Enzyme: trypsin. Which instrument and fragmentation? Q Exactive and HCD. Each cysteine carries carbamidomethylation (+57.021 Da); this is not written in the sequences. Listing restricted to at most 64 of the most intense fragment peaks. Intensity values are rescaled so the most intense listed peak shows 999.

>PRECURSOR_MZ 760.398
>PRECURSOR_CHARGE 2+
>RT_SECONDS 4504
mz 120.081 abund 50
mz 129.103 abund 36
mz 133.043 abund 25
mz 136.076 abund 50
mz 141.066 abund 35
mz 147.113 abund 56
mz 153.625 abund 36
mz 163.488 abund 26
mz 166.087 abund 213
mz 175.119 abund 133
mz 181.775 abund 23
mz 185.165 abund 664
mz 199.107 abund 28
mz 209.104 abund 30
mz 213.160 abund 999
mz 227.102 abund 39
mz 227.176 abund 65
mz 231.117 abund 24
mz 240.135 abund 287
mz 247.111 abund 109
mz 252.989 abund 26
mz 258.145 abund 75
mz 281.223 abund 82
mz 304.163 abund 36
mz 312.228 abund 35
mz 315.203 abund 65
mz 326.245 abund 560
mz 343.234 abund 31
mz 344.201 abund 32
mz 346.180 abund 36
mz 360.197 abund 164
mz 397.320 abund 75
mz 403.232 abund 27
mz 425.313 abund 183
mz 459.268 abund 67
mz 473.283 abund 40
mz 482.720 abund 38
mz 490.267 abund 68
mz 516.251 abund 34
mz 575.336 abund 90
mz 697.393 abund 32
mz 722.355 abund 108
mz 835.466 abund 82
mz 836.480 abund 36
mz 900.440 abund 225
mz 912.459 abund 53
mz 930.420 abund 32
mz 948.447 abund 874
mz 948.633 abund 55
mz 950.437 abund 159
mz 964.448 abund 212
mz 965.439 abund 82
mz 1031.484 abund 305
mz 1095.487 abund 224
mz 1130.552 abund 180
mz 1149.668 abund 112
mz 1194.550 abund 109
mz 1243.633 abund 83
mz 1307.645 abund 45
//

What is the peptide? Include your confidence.
VIIVM(+15.99)PETMSVER, probability 0.98

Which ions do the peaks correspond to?
175.119: y1; 185.165: a2; 199.107: int. PE-CO; 213.160: b2; 227.102: int. PE; 227.176: int. II; 247.111: int. VM(+15.99); 304.163: y2; 326.245: b3; 360.197: int. IVM(+15.99); 397.320: a4; 403.232: y3; 425.313: b4; 473.283: int. IIVM(+15.99); 490.267: y4; 722.355: y6; 948.447: y8; 1031.484: y9-CH4SO; 1095.487: y9; 1130.552: y10-CH4SO; 1194.550: y10; 1243.633: y11-CH4SO; 1307.645: y11

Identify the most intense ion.
It is b2 at m/z 213.160: the first 2 residues (VI), charge 1+.

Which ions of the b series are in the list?
b2, b3 and b4.

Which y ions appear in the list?
y1, y2, y3, y4, y6, y8, y9, y10 and y11.